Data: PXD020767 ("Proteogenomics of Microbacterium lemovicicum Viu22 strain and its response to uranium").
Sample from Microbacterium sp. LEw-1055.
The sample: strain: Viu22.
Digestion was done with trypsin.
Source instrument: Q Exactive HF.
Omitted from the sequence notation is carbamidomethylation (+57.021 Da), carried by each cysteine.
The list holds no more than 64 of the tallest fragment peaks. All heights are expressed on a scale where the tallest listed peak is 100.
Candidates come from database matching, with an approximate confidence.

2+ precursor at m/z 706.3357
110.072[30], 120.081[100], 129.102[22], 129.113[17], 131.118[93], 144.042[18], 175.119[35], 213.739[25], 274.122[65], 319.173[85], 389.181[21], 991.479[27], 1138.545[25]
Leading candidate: LCFATLQSGDGSR (prob. 90%)
Elemental formula: C58H94N18O21S
Bond coverage: 4 of 12
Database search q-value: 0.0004
Residues whose order the peaks leave open: L1-C2, A4-D10, G11-S12
Matched peaks: imm F (120.081), imm R (129.113), y1 (175.119), b2 (274.122), y3 (319.173), y10 (991.479), y11 (1138.545)